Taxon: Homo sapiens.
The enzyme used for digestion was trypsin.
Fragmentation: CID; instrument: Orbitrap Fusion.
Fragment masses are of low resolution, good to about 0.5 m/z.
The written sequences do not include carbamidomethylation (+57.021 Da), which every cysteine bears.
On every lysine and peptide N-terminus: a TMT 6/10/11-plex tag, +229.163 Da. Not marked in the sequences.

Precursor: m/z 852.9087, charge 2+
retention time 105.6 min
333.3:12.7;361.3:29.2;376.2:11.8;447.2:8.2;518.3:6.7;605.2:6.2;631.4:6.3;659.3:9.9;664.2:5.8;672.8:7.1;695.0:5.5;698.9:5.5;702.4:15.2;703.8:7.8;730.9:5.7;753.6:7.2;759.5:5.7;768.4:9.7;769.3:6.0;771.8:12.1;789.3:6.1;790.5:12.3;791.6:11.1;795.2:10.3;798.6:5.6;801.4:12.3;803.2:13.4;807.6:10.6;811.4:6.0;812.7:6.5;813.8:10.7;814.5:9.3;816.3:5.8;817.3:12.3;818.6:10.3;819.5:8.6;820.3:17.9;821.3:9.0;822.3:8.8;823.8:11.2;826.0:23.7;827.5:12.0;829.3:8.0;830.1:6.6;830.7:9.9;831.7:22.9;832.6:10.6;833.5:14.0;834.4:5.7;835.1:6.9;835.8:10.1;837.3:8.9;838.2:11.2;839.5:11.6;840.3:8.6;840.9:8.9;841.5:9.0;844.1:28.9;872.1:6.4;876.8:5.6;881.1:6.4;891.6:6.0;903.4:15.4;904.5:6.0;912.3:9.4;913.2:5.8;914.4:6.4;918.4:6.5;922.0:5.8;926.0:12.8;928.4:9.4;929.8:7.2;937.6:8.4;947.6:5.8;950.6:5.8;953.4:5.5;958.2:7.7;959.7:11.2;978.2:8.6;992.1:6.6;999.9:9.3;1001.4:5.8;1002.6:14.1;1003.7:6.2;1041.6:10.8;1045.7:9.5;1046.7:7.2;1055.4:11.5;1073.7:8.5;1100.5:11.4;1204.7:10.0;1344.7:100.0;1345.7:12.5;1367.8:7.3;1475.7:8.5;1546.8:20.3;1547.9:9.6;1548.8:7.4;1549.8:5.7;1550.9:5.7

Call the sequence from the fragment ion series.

The precursor sits at m/z 852.9087 with charge 2+, so the neutral mass is 1703.803 Da.

Starting from water plus a proton (19.018), the y series reads from the C-terminus:
y? 937.6: +918.6 = a gap, left open
y? 1100.5: +162.9 = Y
y? 1344.7: +244.2 = a gap that could be D + E, or F + P, or L/I + M, or M(+15.99) + P
From the end of the y ladder to the whole peptide (MH+): 360.1 = M with the terminal +229.16

b ladder (N-terminus first), start = proton (1.007):
b1 361.3: +360.3 = M with the terminal +229.16
b3 605.2: +243.9 = a gap that could be D + E, or F + P, or L/I + M, or M(+15.99) + P
b4 768.4: +163.2 = Y
b5 928.4: +160.0 = C(+57.02)
b6 1041.6: +113.2 = L/I
b7 1204.7: +163.1 = Y
b8 1367.8: +163.1 = Y
Step from the final b ion to the whole peptide (MH+ - H2O): 319.0 = a gap that could be R + Y

The steps fix M(243.9 Da)YCLYY(319.0 Da), where a mass stands for residues that they leave open. Mass does not tell L from I, so L stands for either.

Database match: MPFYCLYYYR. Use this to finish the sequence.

243.9: PF, 244.121 by calculation
319.0: YR, 319.164 by calculation
Its calculated mass is 1703.804 Da, and the precursor gives 1703.803.

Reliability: 0.99
Peak assignments: 1344.7 (y9), 361.3 (b1), 844.1 (precursor-H2O²⁺), 333.3 (a1), 1345.7 (y9 M+1), 1100.5 (y7), 1041.6 (b6), 1204.7 (b7), 768.4 (b4), 928.4 (b5), 937.6 (y6), 1367.8 (b8), 672.8 (y9²⁺), 605.2 (b3), 769.3 (b4 M+1)